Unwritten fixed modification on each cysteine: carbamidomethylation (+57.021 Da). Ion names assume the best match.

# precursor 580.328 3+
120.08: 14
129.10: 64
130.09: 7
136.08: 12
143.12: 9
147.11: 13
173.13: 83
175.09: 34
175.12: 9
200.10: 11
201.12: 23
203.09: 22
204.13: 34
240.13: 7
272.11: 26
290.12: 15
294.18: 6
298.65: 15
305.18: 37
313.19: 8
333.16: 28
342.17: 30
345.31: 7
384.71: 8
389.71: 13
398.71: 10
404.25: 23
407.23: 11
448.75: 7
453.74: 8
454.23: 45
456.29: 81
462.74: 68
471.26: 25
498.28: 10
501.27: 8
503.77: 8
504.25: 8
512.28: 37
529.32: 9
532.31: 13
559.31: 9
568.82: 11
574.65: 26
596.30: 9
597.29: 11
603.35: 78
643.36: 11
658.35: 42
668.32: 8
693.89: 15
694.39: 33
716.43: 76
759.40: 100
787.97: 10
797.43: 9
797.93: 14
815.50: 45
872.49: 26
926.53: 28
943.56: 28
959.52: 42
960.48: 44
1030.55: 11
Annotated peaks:
147.11,y1 +K
204.13,y2 +G
305.18,y3 +T
404.25,y4 +V
532.31,y5 +Q
603.35,y6 +A
716.43,y7 +L
815.50,y8 +V
943.56,y9 +Q
596.30,b5
298.65,b5++
342.17,b6++ +S
398.71,b7++ +L
462.74,b8++ +Q
512.28,b9++ +V
568.82,b10++ +L
129.10,y1-H2O
130.09,y1-NH3
926.53,y9-NH3
797.43,y15-NH3++
240.13,b2-NH3
333.16,b6-H2O++
389.71,b7-H2O++
453.74,b8-H2O++
454.23,b8-NH3++
574.65,prec-NH3+++
173.13,int(SL-CO)
175.09,int(AM-CO)
200.10,int(QA)
201.12,int(SL)
203.09,int(AM)
313.19,int(LAQ)
797.93,y15-NH3++ iso1
Peptide call: KQAMHSLQVLAQVTGK 0.99
Elemental formula: C75H131N23O22S | Cleavages seen: 11 of 15 | Organism: Homo sapiens | Residues the ladder does not order: K1-H5

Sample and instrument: Sample from Homo sapiens. Sample details: treatment: SP1 motif DNA; method: label-free; reduction/alkylation: TCEP and MMTS. Digest: trypsin. Fragmentation by HCD.